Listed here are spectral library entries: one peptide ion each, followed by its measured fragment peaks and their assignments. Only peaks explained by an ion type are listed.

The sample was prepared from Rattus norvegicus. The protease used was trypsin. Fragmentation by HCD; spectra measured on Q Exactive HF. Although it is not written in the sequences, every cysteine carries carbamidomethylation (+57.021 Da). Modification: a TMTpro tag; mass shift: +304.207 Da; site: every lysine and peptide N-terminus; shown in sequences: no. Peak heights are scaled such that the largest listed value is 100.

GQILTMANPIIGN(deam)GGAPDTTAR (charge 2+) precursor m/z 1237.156
1757.849; 2 = y18
1525.762; 2 = y16
1454.722; 2 = y15
1340.681; 7 = y14
1133.631; 9 = b8
1130.544; 4 = y12
1105.635; 2 = a8
1019.588; 8 = b7
1017.460; 10 = y11
960.438; 6 = y10
948.551; 7 = b6
943.411; 2 = y10-NH3
942.427; 4 = y10-H2O
930.541; 6 = b6-H2O
920.556; 2 = a6
845.411; 100 = y9
828.385; 4 = y9-NH3
827.401; 4 = y9-H2O
817.510; 20 = b5
799.500; 9 = b5-H2O
789.515; 3 = a5
788.389; 3 = y8
731.370; 3 = y7
716.463; 25 = b4
688.468; 5 = a4
660.331; 9 = y6
643.305; 6 = y6-NH3
603.379; 36 = b3
575.384; 18 = a3
546.252; 2 = y5-NH3
490.294; 49 = b2
486.220; 2 = PDTTA internal
462.299; 12 = a2
448.251; 42 = y4
431.225; 2 = y4-NH3
430.241; 2 = y4-H2O
362.236; 16 = b1
347.204; 3 = y3
334.241; 2 = a1
314.134; 4 = PDT internal
305.214; 5 = intact tag
296.124; 3 = PDT-H2O internal
246.156; 3 = y2
229.130; 3 = y2-NH3
213.087; 3 = PD internal
211.144; 2 = PI internal
183.149; 3 = PI-CO internal
175.119; 16 = y1
158.093; 2 = y1-NH3
Certainty: very strong

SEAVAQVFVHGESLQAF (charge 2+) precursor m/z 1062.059
1235.695; 21 = b9
1136.627; 44 = b8
989.559; 51 = b7
890.490; 91 = b6
888.421; 9 = y8
862.494; 12 = a6
814.425; 12 = b13-H2O++
779.912; 21 = b12++
762.432; 63 = b5
715.390; 18 = b11++
691.395; 100 = b4
686.881; 11 = b10++
663.399; 12 = a4
592.326; 80 = b3
564.331; 10 = a3
521.290; 30 = b2
423.198; 9 = VHGE internal
411.162; 17 = HGES internal
392.247; 14 = b1
324.130; 20 = HGE internal
306.120; 19 = HGE-H2O internal
305.214; 60 = intact tag
299.171; 8 = VAQ internal
242.150; 15 = AVA internal
120.081; 20 = Imm-F
Certainty: very strong

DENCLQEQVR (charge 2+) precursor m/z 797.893
1175.547; 34 = y9
1157.531; 5 = y9-H2O
1046.505; 9 = y8
1029.475; 6 = y8-NH3
936.439; 7 = b5
932.459; 5 = y7
823.357; 16 = b4
795.360; 6 = a4
772.430; 7 = y6
663.326; 11 = b3
659.347; 4 = y5
549.283; 6 = b2
531.288; 7 = y4
420.241; 13 = b1
402.245; 20 = y3
385.219; 5 = y3-NH3
305.214; 17 = intact tag
257.161; 5 = y2-NH3
175.119; 100 = y1
158.092; 19 = y1-NH3
Certainty: very strong